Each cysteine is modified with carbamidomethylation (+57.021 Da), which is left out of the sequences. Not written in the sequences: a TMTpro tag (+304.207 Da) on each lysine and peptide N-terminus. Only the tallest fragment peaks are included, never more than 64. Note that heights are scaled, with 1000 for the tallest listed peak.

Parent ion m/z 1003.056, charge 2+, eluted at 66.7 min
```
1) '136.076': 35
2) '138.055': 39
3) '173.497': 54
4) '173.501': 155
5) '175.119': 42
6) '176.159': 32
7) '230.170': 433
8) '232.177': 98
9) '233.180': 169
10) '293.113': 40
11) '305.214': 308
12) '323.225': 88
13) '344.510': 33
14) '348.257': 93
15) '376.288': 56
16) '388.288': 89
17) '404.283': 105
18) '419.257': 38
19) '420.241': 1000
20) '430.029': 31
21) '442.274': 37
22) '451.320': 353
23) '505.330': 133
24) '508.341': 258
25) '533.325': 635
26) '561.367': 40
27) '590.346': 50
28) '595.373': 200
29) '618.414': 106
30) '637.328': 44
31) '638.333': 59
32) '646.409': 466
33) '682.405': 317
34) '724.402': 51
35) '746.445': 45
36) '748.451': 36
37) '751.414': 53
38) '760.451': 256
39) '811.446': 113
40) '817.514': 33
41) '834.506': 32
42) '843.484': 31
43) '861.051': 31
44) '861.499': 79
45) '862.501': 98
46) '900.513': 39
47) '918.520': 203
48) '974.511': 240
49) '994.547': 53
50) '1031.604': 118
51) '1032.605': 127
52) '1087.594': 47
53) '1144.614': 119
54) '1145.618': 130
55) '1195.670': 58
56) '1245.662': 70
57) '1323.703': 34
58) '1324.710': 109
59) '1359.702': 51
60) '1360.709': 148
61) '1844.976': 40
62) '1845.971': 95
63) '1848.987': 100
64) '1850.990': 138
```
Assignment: DLINTGIYESSGK
How sure: 99%
Modified residues: only the fixed ones
Species: Rattus norvegicus
Order not shown by the fragments: none
Annotation: immonium Y at 136.08, internal-YE at 293.11, intact tag at 305.21, b1 at 420.24, y1 at 451.32, a2 at 505.33, y2 at 508.34, b2 at 533.33, y3 at 595.37, a3 at 618.41, b3 at 646.41, y4 at 682.41, b4 at 760.45, y5 at 811.45, b5-18 at 843.48, b5 at 861.50, b6-18 at 900.51, b6 at 918.52, y6 at 974.51, precursor-17^2 at 994.55, b7 at 1031.60, b7 13C at 1032.61, y7 at 1087.59, y8 at 1144.61, y8 13C at 1145.62, y9 at 1245.66, b9 at 1323.70, y10 at 1359.70

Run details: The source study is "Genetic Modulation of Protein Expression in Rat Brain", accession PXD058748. Biological source: Rattus norvegicus. Experimental condition: material: whole brain. The protease used was trypsin. Which instrument and fragmentation? Orbitrap Fusion and HCD.